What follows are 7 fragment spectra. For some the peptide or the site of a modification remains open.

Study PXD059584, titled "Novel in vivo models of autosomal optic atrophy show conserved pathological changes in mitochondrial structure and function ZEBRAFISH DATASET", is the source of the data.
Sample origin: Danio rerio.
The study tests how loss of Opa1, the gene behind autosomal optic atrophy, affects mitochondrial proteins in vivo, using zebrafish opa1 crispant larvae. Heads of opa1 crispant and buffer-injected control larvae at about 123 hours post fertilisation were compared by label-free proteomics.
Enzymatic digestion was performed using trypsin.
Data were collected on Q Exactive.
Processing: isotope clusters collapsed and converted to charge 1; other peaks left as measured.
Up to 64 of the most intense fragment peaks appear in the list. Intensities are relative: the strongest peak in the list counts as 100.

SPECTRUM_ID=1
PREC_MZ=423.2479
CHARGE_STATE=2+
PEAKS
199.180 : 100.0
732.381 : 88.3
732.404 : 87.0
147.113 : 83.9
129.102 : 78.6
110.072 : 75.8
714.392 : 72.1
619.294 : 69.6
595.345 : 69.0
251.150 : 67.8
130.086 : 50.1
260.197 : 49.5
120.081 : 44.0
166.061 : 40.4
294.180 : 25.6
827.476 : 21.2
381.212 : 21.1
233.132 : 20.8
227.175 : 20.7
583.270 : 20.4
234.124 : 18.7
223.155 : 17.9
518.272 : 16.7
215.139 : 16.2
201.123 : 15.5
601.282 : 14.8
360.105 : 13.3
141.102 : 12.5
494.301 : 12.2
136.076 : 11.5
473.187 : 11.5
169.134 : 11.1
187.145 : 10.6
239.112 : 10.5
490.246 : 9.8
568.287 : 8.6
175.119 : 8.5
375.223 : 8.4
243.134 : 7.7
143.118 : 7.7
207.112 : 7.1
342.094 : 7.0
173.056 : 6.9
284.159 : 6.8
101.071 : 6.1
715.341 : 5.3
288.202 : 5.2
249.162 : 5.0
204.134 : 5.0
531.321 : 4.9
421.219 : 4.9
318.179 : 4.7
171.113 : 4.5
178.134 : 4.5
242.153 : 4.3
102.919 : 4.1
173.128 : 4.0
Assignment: IHTLSFK (0.95)
Explained peaks: Imm-H at 110.072; Imm-F at 120.081; y(1)-H2O at 129.102; y(1)-NH3 at 130.086; y(1) at 147.113; int LS-CO at 173.128; int TL-CO at 187.145; int LS at 201.123; int TL at 215.139; a(2) at 223.155; int HT at 239.112; b(2) at 251.150; y(2) at 294.180; y(3) at 381.212; y(4) at 494.301; y(5) at 595.345; y(6)-H2O at 714.392; y(6) at 732.404

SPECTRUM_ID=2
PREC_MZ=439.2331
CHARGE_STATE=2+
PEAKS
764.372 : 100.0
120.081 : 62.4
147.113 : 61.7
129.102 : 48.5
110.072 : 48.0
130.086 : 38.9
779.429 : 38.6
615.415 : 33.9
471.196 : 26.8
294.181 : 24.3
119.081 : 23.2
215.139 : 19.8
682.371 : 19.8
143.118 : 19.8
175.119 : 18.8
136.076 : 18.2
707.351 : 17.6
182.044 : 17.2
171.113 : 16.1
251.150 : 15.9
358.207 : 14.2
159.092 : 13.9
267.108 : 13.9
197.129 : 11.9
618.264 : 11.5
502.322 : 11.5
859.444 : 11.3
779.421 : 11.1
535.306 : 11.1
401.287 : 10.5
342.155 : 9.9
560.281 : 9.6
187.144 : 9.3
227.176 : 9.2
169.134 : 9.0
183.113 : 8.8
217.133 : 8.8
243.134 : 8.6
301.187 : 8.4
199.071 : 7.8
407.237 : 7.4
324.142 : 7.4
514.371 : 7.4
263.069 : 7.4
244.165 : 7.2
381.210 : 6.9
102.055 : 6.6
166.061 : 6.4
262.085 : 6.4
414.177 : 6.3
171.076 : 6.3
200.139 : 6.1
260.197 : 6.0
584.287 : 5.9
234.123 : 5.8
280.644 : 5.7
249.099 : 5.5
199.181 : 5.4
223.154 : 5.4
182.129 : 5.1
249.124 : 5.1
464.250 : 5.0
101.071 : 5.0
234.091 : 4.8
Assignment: LGFHEFK (0.80)
Explained peaks: Imm-E at 102.055; Imm-H at 110.072; Imm-F at 120.081; y(1)-H2O at 129.102; y(1)-NH3 at 130.086; a(2) at 143.118; y(1) at 147.113; b(2) at 171.113; y(4)^2 at 280.644; y(2) at 294.181; int GFH at 342.155; int FHE at 414.177; int GFHE at 471.196; y(4) at 560.281; b(5) at 584.287; y(5) at 707.351; y(6) at 764.372

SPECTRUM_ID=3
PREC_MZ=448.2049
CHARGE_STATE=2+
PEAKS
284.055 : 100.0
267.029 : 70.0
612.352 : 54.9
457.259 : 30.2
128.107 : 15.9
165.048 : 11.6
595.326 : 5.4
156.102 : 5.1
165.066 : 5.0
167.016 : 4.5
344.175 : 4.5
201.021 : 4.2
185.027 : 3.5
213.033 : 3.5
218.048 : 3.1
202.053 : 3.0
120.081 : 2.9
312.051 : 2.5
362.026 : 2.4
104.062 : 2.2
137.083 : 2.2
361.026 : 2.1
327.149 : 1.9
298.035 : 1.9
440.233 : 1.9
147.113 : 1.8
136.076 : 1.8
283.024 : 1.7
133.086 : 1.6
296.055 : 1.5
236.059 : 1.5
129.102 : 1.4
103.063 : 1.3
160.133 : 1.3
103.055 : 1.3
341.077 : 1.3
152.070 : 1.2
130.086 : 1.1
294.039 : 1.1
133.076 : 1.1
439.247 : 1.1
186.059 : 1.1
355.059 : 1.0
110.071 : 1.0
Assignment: no peptide assigned

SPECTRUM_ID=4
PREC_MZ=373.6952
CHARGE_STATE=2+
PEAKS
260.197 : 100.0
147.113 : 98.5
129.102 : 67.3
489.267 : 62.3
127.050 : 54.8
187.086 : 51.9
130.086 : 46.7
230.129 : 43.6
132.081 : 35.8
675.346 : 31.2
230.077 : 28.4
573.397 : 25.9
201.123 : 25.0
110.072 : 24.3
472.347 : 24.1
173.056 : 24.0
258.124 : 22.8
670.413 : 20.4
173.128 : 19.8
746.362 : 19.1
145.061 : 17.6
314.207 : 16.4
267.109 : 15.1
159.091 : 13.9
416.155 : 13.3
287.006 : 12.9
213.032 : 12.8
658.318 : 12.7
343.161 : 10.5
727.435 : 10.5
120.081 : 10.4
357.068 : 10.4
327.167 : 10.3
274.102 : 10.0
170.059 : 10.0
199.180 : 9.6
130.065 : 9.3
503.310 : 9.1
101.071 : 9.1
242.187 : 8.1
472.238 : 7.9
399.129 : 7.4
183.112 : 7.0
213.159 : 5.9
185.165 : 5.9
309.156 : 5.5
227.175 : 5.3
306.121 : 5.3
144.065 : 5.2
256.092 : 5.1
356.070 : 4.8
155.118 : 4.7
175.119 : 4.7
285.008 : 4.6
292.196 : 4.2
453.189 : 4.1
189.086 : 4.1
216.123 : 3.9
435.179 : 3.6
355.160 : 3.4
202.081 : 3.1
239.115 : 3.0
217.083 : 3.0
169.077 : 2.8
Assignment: not identified

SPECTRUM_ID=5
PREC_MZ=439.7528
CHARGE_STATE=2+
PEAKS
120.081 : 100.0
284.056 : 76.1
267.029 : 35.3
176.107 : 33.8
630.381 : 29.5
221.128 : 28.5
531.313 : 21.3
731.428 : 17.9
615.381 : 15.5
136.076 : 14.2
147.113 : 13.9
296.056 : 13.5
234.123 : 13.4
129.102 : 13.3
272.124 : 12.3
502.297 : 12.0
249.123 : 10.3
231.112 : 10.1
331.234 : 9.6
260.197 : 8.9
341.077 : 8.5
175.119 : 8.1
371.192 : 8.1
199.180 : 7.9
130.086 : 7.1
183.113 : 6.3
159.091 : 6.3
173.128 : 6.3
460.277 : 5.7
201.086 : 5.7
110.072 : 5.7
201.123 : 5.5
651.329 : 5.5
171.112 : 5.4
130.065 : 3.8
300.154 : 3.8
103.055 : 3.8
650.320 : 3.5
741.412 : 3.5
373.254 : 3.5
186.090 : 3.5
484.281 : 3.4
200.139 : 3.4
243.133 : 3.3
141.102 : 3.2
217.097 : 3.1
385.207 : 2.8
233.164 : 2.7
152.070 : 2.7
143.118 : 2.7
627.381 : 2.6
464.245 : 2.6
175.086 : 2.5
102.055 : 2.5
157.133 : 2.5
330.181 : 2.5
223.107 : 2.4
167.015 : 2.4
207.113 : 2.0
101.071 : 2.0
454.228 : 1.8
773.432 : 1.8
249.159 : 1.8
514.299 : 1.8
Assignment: FTVAEALK (0.99)
Explained peaks: Imm-E at 102.055; Imm-F at 120.081; y(1)-H2O at 129.102; y(1)-NH3 at 130.086; y(1) at 147.113; a(2) at 221.128; b(2)-H2O at 231.112; b(2) at 249.123; y(2) at 260.197; int AEA at 272.124; int VAE at 300.154; b(3)-H2O at 330.181; y(3) at 331.234; int VAEA at 371.192; int AEAL at 385.207; y(4) at 460.277; y(5) at 531.313; y(6) at 630.381; y(7) at 731.428

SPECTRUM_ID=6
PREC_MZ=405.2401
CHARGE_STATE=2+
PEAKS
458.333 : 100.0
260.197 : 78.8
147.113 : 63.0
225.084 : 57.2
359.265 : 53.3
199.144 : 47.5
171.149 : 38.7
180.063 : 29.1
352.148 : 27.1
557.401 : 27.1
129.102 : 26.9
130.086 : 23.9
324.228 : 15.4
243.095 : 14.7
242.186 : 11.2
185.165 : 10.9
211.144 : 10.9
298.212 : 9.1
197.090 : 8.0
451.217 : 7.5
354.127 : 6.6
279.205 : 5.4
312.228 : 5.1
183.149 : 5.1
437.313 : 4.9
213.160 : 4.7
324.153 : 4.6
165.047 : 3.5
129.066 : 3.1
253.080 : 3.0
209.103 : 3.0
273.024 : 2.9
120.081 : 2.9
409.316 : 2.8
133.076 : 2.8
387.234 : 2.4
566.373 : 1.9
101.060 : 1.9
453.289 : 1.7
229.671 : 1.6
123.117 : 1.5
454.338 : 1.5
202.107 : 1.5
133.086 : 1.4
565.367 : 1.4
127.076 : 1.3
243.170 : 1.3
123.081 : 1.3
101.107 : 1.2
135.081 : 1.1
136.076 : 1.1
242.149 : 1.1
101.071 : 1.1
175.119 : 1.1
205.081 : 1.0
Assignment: STYVVLK (0.30)
Explained peaks: Imm-K at 101.107; y(1)-H2O at 129.102; y(1)-NH3 at 130.086; Imm-Y at 136.076; y(1) at 147.113; int VV-CO at 171.149; int VL-CO at 185.165; int VV at 199.144; int VL at 213.160; y(4)^2 at 229.671; y(2)-H2O at 242.186; y(2)-NH3 at 243.170; y(2) at 260.197; int VVL at 312.228; a(3) at 324.153; b(3) at 352.148; y(3) at 359.265; b(4) at 451.217; y(4) at 458.333

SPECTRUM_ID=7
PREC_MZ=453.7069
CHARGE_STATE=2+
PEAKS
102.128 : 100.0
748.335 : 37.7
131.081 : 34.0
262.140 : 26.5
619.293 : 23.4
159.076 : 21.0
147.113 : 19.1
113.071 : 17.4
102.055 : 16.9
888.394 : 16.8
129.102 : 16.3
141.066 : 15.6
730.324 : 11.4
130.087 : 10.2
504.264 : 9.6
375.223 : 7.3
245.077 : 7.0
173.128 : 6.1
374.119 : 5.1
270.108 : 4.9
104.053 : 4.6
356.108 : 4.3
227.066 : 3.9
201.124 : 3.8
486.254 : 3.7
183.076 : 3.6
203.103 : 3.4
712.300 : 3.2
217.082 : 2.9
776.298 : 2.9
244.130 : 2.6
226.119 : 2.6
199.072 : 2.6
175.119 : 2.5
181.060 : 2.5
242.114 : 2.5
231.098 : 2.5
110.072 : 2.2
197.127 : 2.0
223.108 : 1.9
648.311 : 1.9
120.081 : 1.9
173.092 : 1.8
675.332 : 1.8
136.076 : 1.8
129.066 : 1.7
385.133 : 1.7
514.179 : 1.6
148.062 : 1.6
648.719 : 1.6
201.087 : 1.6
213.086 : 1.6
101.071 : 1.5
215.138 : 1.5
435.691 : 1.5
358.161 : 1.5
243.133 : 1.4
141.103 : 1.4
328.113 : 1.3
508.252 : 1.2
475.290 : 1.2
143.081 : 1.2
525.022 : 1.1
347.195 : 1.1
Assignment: GTEDELDK (0.98)
Explained peaks: Imm-E at 102.055; y(1)-H2O at 129.102; y(1)-NH3 at 130.087; a(2) at 131.081; b(2)-H2O at 141.066; y(1) at 147.113; b(2) at 159.076; int TE-CO at 203.103; int TE-H2O at 213.086; int EL-CO at 215.138; int ED-CO at 217.082; int ED-H2O at 227.066; int TE at 231.098; int EL at 243.133; y(2)-H2O at 244.130; int ED at 245.077; y(2) at 262.140; b(3)-H2O at 270.108; int EDE-H2O at 356.108; int DEL at 358.161; int EDE at 374.119; y(3) at 375.223; b(4)-H2O at 385.133; y(4)-H2O at 486.254; y(4) at 504.264; b(5)-H2O at 514.179; y(5) at 619.293; y(6)-H2O at 730.324; y(6) at 748.335